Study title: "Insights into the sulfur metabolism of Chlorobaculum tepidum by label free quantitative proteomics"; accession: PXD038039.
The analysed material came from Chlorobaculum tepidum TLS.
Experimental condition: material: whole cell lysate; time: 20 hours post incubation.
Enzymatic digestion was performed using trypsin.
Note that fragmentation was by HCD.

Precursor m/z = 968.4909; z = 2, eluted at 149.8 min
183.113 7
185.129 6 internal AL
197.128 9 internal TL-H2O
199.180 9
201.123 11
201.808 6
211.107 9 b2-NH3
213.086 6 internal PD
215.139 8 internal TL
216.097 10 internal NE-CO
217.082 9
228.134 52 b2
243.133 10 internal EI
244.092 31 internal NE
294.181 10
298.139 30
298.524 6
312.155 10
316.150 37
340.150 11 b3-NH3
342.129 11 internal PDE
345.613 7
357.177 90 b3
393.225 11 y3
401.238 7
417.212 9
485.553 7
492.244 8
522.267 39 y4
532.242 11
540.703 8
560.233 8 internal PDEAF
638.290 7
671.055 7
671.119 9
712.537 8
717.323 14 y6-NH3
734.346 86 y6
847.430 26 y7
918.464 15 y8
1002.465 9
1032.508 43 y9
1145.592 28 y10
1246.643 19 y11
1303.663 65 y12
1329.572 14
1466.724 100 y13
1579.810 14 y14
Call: INEIYGTLNALPDEAFR - confident, 99%
Mods: none
Backbone bonds with an ion: 12 of 16
Species: Chlorobaculum tepidum
Precursor neutral mass: 1934.967 Da